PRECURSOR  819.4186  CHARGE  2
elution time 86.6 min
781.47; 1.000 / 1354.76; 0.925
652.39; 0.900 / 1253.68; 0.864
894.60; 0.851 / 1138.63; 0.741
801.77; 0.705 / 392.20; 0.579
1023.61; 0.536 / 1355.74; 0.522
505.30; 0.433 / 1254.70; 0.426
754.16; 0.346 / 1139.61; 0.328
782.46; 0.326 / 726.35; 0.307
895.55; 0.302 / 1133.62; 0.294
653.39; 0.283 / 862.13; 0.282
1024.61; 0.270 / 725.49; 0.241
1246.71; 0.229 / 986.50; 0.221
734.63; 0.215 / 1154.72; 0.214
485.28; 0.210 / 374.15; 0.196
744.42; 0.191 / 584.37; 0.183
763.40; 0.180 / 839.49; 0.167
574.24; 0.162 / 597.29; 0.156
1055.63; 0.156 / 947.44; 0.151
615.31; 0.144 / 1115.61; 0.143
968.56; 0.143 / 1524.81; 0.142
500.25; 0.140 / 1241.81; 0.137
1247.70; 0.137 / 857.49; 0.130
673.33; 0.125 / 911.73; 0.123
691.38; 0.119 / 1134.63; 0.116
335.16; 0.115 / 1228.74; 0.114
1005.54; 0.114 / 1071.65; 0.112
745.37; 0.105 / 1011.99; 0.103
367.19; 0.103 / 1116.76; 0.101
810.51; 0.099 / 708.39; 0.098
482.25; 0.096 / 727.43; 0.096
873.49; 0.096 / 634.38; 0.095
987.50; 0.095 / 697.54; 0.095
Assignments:
781.47,y7
1354.76,y12
652.39,y6
1253.68,y11
894.60,y8
1138.63,y10
392.20,y4
1023.61,y9
1355.74,y12 isotope
505.30,y5
1254.70,y11 isotope
1139.61,y10 isotope
782.46,y7 isotope
726.35,b7-H2O
895.55,y8 isotope
1133.62,b10
653.39,y6 isotope
1024.61,y9 isotope
1246.71,b11
986.50,b9
734.63,y13++
744.42,b7
839.49,b8-H2O
597.29,b6-H2O
615.31,b6
1115.61,b10-H2O
968.56,b9-H2O
1524.81,y14
500.25,b5
1247.70,b11 isotope
857.49,b8
1134.63,b10 isotope
335.16,y3
1228.74,b11-H2O
745.37,b7 isotope
1116.76,b10-H2O isotope
810.51,p-H2O++
482.25,b5-H2O
727.43,b7-H2O isotope
634.38,y6-H2O
987.50,b9 isotope
Proposed peptide: IGLTDDELEFLGTSK
Est. probability: 0.99
Molecular formula: C72H116N16O27; Calculated mass: 1636.8196 Da; Error: +1.9 ppm; Intensity explained: 75%; Bonds covered: 12 of 14; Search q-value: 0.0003; Order not shown by the fragments: T13-K15

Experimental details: The material is from Thermaerobacillus caldiproteolyticus. Secreted proteases of a thermophilic deep-sea hydrothermal vent bacterium were surveyed to understand its role in organic nitrogen degradation. The strain was grown in casein medium and the culture supernatant proteome was analysed in a single run. Culture supernatant after 12 h at 55°C in casein medium; proteins precipitated with TCA/acetone, denatured in guanidine-HCl, reduced, alkylated, trypsin digested, ZipTip C18 desalted; LC-MS/MS on LTQ Orbitrap Elite. The sample: strain: 1A02591; material: culture supernatant (secretome); medium: casein medium (0.3% casein, 0.2% yeast extract, artificial seawater, pH 7.5); time: 12 h growth at 55°C; extract: TCA/acetone precipitated proteins, trypsin digest; genome: JAEILW000000000. Protein digestion was performed with trypsin. For these measurements the instrument was LTQ Orbitrap Elite and fragmentation was done by CID. Fragment m/z values are accurate only to about 0.5.